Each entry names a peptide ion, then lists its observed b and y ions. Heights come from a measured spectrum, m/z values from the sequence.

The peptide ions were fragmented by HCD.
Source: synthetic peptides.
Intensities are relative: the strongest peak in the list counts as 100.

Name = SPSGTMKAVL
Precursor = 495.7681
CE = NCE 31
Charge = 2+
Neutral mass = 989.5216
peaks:
132.102, Intensität 67 <y1+>
185.092, Intensität 100 <b2+>
231.170, Intensität 22 <y2+>
272.124, Intensität 17 <b3+>
329.146, Intensität 5 <b4+>
345.168, Intensität 5 <b7++>
380.687, Intensität 16 <b8++>
430.193, Intensität 7 <b5+>
430.302, Intensität 21 <y4+>
452.252, Intensität 71 <y9++>
561.234, Intensität 8 <b6+>
561.343, Intensität 11 <y5+>
662.391, Intensität 9 <y6+>
689.329, Intensität 18 <b7+>
719.412, Intensität 29 <y7+>
760.366, Intensität 71 <b8+>
806.444, Intensität 60 <y8+>
859.434, Intensität 27 <b9+>
//

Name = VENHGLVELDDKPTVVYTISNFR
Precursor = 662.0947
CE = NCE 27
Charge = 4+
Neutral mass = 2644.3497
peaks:
175.119, Intensität 2 <y1+>
229.118, Intensität 3 <b2+>
318.677, Intensität 7 <y5++>
322.187, Intensität 4 <y2+>
369.201, Intensität 4 <y6++>
436.230, Intensität 13 <y3+>
439.722, Intensität 3 <b8++>
450.732, Intensität 8 <y7++>
480.220, Intensität 2 <b4+>
496.264, Intensität 2 <b9++>
523.262, Intensität 100 <y4+>
537.242, Intensität 2 <b5+>
553.777, Intensität 1 <b10++>
636.346, Intensität 56 <y5+>
650.326, Intensität 12 <b6+>
670.677, Intensität 6 <b18+++>
675.338, Intensität 2 <b12++>
737.394, Intensität 62 <y6+>
749.394, Intensität 17 <b7+>
770.412, Intensität 2 <y13++>
774.389, Intensität 11 <b14++>
775.397, Intensität 6 <b21+++>
806.420, Intensität 2 <y21+++>
823.923, Intensität 59 <b15++>
824.420, Intensität 52 <b22+++>
827.925, Intensität 3 <y14++>
873.457, Intensität 55 <b16++>
878.437, Intensität 15 <b8+>
884.467, Intensität 5 <y15++>
900.457, Intensität 35 <y7+>
954.989, Intensität 14 <b17++>
991.521, Intensität 11 <b9+>
998.523, Intensität 3 <y17++>
999.526, Intensität 4 <y8+>
1005.513, Intensität 8 <b18++>
1106.548, Intensität 7 <b10+>
1221.575, Intensität 6 <b11+>
1296.695, Intensität 1 <y11+>
1349.670, Intensität 3 <b12+>
//

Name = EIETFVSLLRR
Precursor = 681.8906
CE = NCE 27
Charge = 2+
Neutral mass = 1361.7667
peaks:
175.119, Intensität 71 <y1+>
243.134, Intensität 23 <b2+>
322.714, Intensität 2 <y5++>
331.220, Intensität 3 <y2+>
372.177, Intensität 12 <b3+>
444.304, Intensität 3 <y3+>
445.782, Intensität 6 <y7++>
473.224, Intensität 9 <b4+>
496.306, Intensität 91 <y8++>
557.388, Intensität 3 <y4+>
560.827, Intensität 28 <y9++>
617.369, Intensität 100 <y10++>
620.293, Intensität 7 <b5+>
644.420, Intensität 16 <y5+>
719.361, Intensität 2 <b6+>
743.489, Intensität 17 <y6+>
890.557, Intensität 6 <y7+>
991.605, Intensität 7 <y8+>
1032.561, Intensität 18 <b9+>
1120.647, Intensität 3 <y9+>
1188.662, Intensität 45 <b10+>
//

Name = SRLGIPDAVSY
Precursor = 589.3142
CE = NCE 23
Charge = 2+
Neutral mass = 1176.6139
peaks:
182.081, Intensität 19 <y1+>
269.113, Intensität 86 <y2+>
368.182, Intensität 4 <y3+>
405.727, Intensität 18 <b8++>
455.261, Intensität 27 <b9++>
498.777, Intensität 35 <b10++>
527.330, Intensität 36 <b5+>
651.298, Intensität 24 <y6+>
739.410, Intensität 5 <b7+>
810.447, Intensität 33 <b8+>
909.515, Intensität 100 <b9+>
996.547, Intensität 17 <b10+>
//

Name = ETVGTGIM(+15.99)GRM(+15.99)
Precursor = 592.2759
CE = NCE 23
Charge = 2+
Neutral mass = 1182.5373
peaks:
166.053, Intensität 100 <y1+>
231.098, Intensität 15 <b2+>
322.154, Intensität 2 <y2+>
330.166, Intensität 8 <b3+>
348.662, Intensität 1 <y6++>
379.176, Intensität 27 <y3+>
387.187, Intensität 7 <b4+>
399.186, Intensität 10 <y7++>
427.697, Intensität 27 <y8++>
477.231, Intensität 62 <y9++>
488.235, Intensität 9 <b5+>
509.753, Intensität 6 <b10++>
526.211, Intensität 39 <y4+>
527.755, Intensität 7 <y10++>
545.257, Intensität 2 <b6+>
639.295, Intensität 15 <y5+>
658.341, Intensität 4 <b7+>
696.317, Intensität 80 <y6+>
797.364, Intensität 22 <y7+>
805.376, Intensität 4 <b8+>
854.386, Intensität 78 <y8+>
953.454, Intensität 18 <y9+>
1018.499, Intensität 27 <b10+>
//

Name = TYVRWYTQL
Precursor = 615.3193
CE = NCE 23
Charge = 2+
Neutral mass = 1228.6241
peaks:
132.102, Intensität 17 <y1+>
260.160, Intensität 38 <y2+>
265.118, Intensität 58 <b2+>
361.208, Intensität 28 <y3+>
364.187, Intensität 7 <b3+>
435.219, Intensität 10 <b6++>
485.743, Intensität 18 <b7++>
520.288, Intensität 19 <b4+>
524.271, Intensität 4 <y4+>
549.772, Intensität 93 <b8++>
706.367, Intensität 23 <b5+>
710.351, Intensität 7 <y5+>
866.452, Intensität 29 <y6+>
869.430, Intensität 100 <b6+>
965.520, Intensität 75 <y7+>
970.478, Intensität 98 <b7+>
1098.537, Intensität 46 <b8+>
1128.584, Intensität 3 <y8+>
//

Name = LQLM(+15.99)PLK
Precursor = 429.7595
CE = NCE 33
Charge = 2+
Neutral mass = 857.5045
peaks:
147.113, Intensität 30 <y1+>
242.150, Intensität 28 <b2+>
260.197, Intensität 13 <y2+>
355.234, Intensität 7 <b3+>
357.250, Intensität 100 <y3+>
502.269, Intensität 4 <b4+>
504.285, Intensität 15 <y4+>
599.322, Intensität 2 <b5+>
617.369, Intensität 42 <y5+>
745.428, Intensität 14 <y6+>
//

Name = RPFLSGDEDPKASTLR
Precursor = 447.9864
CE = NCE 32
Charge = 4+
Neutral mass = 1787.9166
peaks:
175.119, Intensität 11 <y1+>
254.161, Intensität 36 <b2+>
288.203, Intensität 2 <y2+>
301.176, Intensität 3 <b5++>
338.211, Intensität 10 <y6++>
386.737, Intensität 100 <y7++>
389.251, Intensität 4 <y3+>
401.230, Intensität 97 <b3+>
444.251, Intensität 4 <y8++>
476.283, Intensität 16 <y4+>
508.772, Intensität 10 <y9++>
514.314, Intensität 32 <b4+>
547.320, Intensität 55 <y5+>
566.286, Intensität 10 <y10++>
594.796, Intensität 28 <y11++>
601.346, Intensität 4 <b5+>
638.312, Intensität 34 <y12++>
658.367, Intensität 2 <b6+>
675.415, Intensität 15 <y6+>
694.854, Intensität 1 <y13++>
772.468, Intensität 36 <y7+>
887.495, Intensität 3 <y8+>
//

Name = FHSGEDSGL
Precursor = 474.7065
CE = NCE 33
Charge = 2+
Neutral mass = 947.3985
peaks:
132.102, Intensität 100 <y1+>
189.123, Intensität 62 <y2+>
276.155, Intensität 4 <y3+>
279.619, Intensität 2 <b5++>
285.135, Intensität 85 <b2+>
372.167, Intensität 18 <b3+>
380.648, Intensität 2 <b7++>
429.188, Intensität 5 <b4+>
558.231, Intensität 20 <b5+>
673.258, Intensität 26 <b6+>
760.290, Intensität 15 <b7+>
817.311, Intensität 35 <b8+>
//